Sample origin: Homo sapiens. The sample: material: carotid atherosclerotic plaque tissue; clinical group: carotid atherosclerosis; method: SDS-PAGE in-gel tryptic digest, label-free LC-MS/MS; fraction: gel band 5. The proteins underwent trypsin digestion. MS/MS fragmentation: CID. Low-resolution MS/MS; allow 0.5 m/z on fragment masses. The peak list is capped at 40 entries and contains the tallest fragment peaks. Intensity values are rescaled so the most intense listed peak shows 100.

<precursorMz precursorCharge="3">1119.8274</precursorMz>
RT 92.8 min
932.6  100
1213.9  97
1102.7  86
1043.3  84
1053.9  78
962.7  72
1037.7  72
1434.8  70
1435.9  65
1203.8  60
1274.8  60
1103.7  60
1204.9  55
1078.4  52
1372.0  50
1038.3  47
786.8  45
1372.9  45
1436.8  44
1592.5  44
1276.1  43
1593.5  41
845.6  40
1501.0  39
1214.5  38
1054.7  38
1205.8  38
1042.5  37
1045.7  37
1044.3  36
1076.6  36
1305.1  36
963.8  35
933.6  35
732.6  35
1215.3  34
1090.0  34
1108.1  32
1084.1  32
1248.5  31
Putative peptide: MVQEQC[Propionamide]C[Carbamidomethyl]HSQLEELHC[Carbamidomethyl]ATGISLANEQDR
Chance of being right: 35%
Competing matches: n/a
Observed mass: 3356.460 Da
Peak identities: 732.6 [y6]; 786.8 [y14++]; 845.6 [y7]; 932.6 [y8]; 933.6 [y8 isotope]; 962.7 [b15++]; 1042.5 [b16++]; 1045.7 [y9]; 1078.4 [b17++]; 1102.7 [y10]; 1103.7 [y10 isotope]; 1203.8 [y11]; 1213.9 [b20++]; 1274.8 [y12]; 1372.0 [y23++]; 1434.8 [y13]; 1592.5 [b27++]